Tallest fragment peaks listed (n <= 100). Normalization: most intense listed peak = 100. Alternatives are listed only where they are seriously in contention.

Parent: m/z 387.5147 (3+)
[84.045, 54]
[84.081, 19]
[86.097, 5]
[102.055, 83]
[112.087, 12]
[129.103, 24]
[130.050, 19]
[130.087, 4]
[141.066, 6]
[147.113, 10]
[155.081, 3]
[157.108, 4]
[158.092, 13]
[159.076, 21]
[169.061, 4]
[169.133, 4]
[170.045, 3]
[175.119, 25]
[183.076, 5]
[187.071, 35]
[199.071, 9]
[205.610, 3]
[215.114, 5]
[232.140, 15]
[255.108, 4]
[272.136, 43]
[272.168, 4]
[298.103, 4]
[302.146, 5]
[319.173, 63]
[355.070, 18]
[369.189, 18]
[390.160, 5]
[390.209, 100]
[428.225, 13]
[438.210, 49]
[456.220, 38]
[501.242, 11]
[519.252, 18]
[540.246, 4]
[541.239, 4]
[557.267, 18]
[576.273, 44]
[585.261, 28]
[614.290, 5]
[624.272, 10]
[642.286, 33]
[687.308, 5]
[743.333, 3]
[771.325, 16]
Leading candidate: RDPSEGEASGR
Confidence: 99%
Modifications: none
Formula: C44H73N17O20
Protein match: Serine/threonine-protein kinase MARK1 (Mark1, Q8VHJ5)
Precursor neutral mass: 1159.522 Da
Order not fixed by the main ion series: R1-D2
Assigned peaks: y4 = 390.209 | E immonium = 102.055 | y3 = 319.173 | E-H2O immonium = 84.045 | b4-H2O = 438.210 | y6 = 576.273 | b2 = 272.136 | b4 = 456.220 | internal EG = 187.071 | b6 = 642.286 | b5 = 585.261 | y1 = 175.119 | internal AS = 159.076 | y5 = 519.252 | b3 = 369.189 | a5 = 557.267 | b7 = 771.325 | y2 = 232.140 | y1-NH3 = 158.092 | a4 = 428.225 | R-NH3 immonium = 112.087 | y5-H2O = 501.242 | b6-H2O = 624.272 | internal AS-H2O = 141.066 | y2-NH3 = 215.114 | y3-NH3 = 302.146 | a6 = 614.290 | y7-H2O = 687.308 | y1-H2O = 157.108 | b2-NH3 = 255.108 | internal EG-H2O = 169.061 | a7 = 743.333

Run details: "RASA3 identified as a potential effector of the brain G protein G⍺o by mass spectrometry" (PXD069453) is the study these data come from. Sample origin: Mus musculus. Enzyme: trypsin. Mass spectrometer: Q Exactive Plus.